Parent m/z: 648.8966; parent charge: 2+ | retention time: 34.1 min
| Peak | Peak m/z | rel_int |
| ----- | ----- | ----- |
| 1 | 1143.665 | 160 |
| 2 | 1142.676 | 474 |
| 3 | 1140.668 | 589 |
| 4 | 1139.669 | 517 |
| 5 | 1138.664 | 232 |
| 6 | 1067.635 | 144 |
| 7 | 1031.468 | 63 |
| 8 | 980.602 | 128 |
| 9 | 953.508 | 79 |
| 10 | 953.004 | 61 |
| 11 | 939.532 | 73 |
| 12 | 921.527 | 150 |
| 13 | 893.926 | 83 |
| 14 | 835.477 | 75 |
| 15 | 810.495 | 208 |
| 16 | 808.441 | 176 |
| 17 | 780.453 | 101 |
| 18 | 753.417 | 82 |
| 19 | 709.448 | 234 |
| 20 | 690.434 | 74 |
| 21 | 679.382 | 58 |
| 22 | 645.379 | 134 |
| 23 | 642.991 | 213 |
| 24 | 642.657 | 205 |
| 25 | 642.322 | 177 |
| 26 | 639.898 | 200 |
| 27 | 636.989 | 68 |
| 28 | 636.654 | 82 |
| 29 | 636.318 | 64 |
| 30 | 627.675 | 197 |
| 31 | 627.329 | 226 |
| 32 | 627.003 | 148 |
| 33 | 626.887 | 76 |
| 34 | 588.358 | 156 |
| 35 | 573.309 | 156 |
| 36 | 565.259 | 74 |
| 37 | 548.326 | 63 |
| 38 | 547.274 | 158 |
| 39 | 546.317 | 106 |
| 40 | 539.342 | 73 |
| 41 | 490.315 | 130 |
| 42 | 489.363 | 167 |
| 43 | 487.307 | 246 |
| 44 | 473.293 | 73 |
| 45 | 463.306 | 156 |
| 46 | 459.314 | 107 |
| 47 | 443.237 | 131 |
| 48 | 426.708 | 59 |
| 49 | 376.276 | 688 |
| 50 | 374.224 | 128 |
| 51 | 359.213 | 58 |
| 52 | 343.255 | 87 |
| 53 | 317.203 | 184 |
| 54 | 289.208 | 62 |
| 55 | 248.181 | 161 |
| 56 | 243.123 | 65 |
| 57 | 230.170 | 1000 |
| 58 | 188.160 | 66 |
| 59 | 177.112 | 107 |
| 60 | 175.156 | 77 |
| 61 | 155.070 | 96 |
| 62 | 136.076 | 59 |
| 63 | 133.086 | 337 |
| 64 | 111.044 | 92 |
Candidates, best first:
1. [TMT6plex]-SGLTGYIK[TMT6plex] | 0.99
Modified residues: a TMT 6/10/11-plex tag on the N-terminus and a TMT 6/10/11-plex tag on K8
Calculated mass: 1295.7855 Da
Precursor mass error: -5.3 ppm
Explained intensity: 39%
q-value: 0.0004
Protein: Signal recognition particle subunit SRP68 (Srp68, Q8BMA6)
Location: 611-618
Precursor neutral mass: 1295.779 Da
Matched peaks: y1 +K[TMT6plex] = 376.276; y2 +I = 489.363; y4 +GY = 709.448; y5 +T = 810.495; y7 +GL = 980.602; b1 +[TMT6plex]-S = 317.203; b2 +G = 374.224; b3 +L = 487.307; b4 +T = 588.358; b5 +G = 645.379; b6 +Y = 808.441; b7 +I = 921.527; a1 = 289.208; a3 = 459.314; a6 = 780.453; prec-H2O 2+ = 639.898; immonium Y = 136.076; whole tag = 230.170

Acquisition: The sample is from Mus musculus. Brain proteins digested, TMT-labelled, pooled, high-pH reversed-phase fractionated; LC-MS/MS on Q Exactive. The sample: material: brain; tmt mix: wobbler and wild type; fraction: 5. Proteolytic enzyme: trypsin. Mass spectrometer: Q Exactive.